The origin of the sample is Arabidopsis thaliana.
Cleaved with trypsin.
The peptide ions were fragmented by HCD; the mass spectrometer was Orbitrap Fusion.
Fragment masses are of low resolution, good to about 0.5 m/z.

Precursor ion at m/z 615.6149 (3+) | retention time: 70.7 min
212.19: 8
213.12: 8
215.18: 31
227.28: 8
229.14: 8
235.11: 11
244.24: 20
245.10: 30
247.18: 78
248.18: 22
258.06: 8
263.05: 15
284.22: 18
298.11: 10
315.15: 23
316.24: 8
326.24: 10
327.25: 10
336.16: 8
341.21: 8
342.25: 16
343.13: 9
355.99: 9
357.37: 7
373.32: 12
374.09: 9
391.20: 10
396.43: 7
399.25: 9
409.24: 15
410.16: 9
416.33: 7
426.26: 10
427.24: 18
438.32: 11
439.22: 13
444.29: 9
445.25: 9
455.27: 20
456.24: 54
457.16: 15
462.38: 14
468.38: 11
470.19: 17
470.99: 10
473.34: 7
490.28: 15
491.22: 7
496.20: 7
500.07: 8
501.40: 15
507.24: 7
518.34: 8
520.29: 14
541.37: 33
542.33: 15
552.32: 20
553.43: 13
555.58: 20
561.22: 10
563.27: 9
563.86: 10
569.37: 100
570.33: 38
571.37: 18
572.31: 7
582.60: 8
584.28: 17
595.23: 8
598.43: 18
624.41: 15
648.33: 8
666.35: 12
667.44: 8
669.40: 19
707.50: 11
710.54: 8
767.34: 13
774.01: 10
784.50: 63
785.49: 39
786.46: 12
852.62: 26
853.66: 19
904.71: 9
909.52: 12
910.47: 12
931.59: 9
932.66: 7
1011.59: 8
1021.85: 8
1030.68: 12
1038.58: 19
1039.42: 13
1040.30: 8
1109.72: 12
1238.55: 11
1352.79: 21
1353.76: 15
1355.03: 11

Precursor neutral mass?
1843.823 Da, i.e. (m/z − 1.00728) × 3.

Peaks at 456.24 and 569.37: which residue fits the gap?
A gap of 113.13 fits leucine or isoleucine (L/I), residue mass 113.08.

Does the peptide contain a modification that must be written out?
None.

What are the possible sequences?
NPEDIPWGEAGADFVVE
Probability correct: 99%

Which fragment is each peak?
{"b2": 212.19, "y2-H2O": 229.14, "y2": 247.18, "b3": 341.21, "b4-NH3": 439.22, "b8(2+)": 455.27, "b4": 456.24, "b4 isotope": 457.16, "a5": 541.37, "b5-NH3": 552.32, "b10(2+)": 555.58, "b5": 569.37, "b5 isotope": 570.33, "b6": 666.35, "b7": 852.62, "b8": 909.52, "b9": 1038.58, "b9 isotope": 1039.42}

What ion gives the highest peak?
The annotation at m/z 569.37 is b5, which stands for the first 5 residues (NPEDI), charge 1+.